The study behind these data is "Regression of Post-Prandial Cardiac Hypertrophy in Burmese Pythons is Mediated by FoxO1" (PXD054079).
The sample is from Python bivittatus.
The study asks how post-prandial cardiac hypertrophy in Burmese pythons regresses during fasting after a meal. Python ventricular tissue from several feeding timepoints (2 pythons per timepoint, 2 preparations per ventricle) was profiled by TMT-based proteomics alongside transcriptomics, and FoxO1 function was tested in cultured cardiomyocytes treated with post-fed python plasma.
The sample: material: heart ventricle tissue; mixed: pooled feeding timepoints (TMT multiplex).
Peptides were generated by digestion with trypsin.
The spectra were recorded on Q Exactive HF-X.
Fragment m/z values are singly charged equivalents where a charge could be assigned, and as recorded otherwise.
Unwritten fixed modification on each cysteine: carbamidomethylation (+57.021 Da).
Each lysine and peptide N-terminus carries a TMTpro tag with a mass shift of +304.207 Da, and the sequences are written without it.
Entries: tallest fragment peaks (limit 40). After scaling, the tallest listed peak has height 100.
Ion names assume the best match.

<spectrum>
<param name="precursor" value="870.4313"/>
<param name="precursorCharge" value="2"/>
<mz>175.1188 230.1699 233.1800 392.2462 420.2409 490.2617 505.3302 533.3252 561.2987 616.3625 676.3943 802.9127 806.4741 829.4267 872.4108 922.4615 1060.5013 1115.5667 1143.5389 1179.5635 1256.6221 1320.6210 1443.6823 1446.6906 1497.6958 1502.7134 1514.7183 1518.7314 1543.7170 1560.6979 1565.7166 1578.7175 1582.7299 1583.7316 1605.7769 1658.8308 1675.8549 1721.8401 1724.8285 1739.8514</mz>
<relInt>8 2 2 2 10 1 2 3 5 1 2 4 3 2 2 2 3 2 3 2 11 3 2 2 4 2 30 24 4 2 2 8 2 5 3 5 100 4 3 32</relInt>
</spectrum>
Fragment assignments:
| m/z | ion |
|---|---|
| 175.1188 | y1 |
| 490.2617 | y4 |
| 561.2987 | y5 |
| 1060.5013 | y9 |
| 1320.6210 | y11 |
| 420.2409 | b1 |
| 533.3252 | b2 |
| 922.4615 | b5 |
| 1179.5635 | b7 |
| 1143.5389 | y10-CH4SO |
| 1256.6221 | y11-CH4SO |
| 616.3625 | b3-CH4SO |
| 1115.5667 | b7-CH4SO |
| 392.2462 | a1 |
| 505.3302 | a2 |
| 1739.8514 | parent |
Sequences that fit:
* DLM(+15.99)NQQEASVER (90%)
Theoretical neutral mass: 1738.8481 Da
Precursor error: -0.0 ppm
Intensity explained: 29%
Protein: Dynactin subunit 1 (DCTN1, A0A9F5JBJ0)
Position in protein: 504-515
Measured neutral mass: 1738.848 Da